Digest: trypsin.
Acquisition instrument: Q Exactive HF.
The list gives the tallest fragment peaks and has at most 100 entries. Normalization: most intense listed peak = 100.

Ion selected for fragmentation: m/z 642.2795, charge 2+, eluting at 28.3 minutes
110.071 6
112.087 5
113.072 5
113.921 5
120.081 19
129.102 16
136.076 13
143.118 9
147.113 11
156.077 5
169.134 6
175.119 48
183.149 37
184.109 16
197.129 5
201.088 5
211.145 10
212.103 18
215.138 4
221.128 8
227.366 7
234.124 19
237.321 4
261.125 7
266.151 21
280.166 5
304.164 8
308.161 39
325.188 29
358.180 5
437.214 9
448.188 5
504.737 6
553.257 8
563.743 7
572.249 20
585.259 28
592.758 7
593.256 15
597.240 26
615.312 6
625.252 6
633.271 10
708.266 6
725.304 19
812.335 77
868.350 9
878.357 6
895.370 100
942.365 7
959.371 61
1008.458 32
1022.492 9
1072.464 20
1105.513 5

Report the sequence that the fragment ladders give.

Charge 2+ and m/z 642.2795 put the neutral mass of the precursor at 1282.544 Da.

The y series goes from the C-terminus, and its starting value is water plus a proton (19.018):
y1 175.119: +156.101 = R
y3 437.214: +262.095 = possibly D + F, or M + M (order not shown)
y4 597.240: +160.026 = C(+57.02)
y5 725.304: +128.064 = Q
y6 812.335: +87.031 = S
y7 959.371: +147.036 = M(+15.99)
y8 1072.464: +113.093 = L/I
Interval from the last y ion to the full peptide (MH+): 211.09 = possibly N + P (order not shown)

Take a proton (1.007) as the start and read the b series from the N-terminus:
b2 212.103: +211.096 = possibly N + P (order not shown)
b3 325.188: +113.085 = L/I

That gives {211.096}LM(+15.99)SQC(+57.02){262.095}R; these steps do not settle the rest. Any L could be I.

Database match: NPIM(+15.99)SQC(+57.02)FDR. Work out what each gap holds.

Gap 211.096 -> NP (211.096)
Gap 262.095 -> FD (262.095)
The peptide's calculated mass is 1282.543 Da.

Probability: 99%
Assignments: 175.119 = y1, 437.214 = y3, 597.240 = y4, 725.304 = y5, 812.335 = y6, 959.371 = y7, 1072.464 = y8, 585.259 = y9++, 212.103 = b2, 325.188 = b3, 895.370 = y7-CH4SO, 1008.458 = y8-CH4SO, 1105.513 = y9-CH4SO, 553.257 = y9-CH4SO++, 308.161 = b3-NH3, 184.109 = a2, 633.271 = precursor-H2O++, 183.149 = PI-CO internal, 211.145 = PI internal, 261.125 = IM(+15.99) internal, 358.180 = PIM(+15.99) internal, 112.087 = Imm-R-NH3, 120.081 = Imm-F